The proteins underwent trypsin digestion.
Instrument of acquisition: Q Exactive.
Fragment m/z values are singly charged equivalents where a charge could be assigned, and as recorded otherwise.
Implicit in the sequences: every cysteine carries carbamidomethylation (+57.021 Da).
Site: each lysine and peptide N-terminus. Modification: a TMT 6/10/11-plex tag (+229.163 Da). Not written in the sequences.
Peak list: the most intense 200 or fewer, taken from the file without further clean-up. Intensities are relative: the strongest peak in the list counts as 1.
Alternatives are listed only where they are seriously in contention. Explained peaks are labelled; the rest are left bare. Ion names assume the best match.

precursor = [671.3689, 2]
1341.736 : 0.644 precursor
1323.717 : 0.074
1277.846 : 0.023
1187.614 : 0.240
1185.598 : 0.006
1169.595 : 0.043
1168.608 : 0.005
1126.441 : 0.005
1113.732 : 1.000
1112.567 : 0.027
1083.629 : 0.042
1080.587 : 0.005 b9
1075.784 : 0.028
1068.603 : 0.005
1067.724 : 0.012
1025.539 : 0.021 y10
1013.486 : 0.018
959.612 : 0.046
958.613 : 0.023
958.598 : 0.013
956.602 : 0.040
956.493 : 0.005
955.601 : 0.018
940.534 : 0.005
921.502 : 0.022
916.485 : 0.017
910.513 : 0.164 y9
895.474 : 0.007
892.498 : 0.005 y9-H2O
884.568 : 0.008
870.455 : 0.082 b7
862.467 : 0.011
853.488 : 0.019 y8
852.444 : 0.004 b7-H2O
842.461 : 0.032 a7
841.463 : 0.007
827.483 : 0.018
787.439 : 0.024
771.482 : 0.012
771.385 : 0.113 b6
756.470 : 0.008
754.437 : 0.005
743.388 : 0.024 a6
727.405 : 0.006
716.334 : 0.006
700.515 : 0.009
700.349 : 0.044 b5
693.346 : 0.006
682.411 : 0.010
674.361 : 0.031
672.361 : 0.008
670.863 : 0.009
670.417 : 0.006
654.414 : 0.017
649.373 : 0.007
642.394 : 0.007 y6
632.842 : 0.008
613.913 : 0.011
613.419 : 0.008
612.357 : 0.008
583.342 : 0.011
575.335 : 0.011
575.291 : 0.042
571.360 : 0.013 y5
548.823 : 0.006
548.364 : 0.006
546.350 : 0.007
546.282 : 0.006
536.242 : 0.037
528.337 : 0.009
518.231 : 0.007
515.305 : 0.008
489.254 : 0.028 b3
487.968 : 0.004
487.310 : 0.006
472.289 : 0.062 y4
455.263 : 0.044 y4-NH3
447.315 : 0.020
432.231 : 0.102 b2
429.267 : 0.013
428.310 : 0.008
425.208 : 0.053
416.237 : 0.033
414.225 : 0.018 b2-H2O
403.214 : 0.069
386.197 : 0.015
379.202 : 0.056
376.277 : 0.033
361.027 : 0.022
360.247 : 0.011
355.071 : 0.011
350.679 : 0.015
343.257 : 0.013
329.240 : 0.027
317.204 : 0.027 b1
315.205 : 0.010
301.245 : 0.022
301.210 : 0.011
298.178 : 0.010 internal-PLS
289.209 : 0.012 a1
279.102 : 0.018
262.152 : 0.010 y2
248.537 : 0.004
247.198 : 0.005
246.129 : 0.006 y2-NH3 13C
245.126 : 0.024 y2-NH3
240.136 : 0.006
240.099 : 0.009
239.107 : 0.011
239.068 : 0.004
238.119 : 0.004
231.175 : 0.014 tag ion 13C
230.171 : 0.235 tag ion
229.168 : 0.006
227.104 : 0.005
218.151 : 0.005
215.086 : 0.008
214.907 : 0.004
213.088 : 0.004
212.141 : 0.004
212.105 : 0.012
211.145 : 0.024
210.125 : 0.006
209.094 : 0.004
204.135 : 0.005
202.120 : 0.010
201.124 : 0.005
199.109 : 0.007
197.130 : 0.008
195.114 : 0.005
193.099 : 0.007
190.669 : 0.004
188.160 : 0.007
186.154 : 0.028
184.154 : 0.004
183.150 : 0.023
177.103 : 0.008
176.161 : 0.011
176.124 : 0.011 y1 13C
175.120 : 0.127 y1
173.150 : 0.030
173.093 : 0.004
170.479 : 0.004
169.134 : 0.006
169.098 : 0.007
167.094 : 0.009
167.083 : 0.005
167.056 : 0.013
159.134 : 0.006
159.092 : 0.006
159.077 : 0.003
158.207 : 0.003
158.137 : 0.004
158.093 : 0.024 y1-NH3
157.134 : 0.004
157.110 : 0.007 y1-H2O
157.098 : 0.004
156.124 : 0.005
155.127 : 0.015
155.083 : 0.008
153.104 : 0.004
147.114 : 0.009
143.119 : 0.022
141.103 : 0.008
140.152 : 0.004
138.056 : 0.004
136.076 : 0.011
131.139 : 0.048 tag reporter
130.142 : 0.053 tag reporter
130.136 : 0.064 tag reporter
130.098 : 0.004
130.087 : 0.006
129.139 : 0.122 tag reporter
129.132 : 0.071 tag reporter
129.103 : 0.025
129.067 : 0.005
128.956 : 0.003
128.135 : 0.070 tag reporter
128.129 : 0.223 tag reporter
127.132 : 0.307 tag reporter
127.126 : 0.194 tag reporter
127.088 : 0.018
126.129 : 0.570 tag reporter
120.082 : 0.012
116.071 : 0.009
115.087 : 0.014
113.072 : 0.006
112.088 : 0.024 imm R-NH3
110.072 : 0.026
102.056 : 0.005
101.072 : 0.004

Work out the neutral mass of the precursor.
1340.723 Da, calculated as (m/z − 1.00728) × 2.

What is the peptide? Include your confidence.
SDGPNAVPLSR
Confidence: 99%
Not ruled out: none close

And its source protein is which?
2-dehydro-3-deoxyphosphooctonate aldolase (kdsA, Q0KCE4), residues 248 to 258.

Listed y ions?
y1, y2, y4, y5, y6, y8, y9 and y10.

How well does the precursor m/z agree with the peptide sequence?
The m/z calculates to 671.3698, so the error is -1.4 ppm.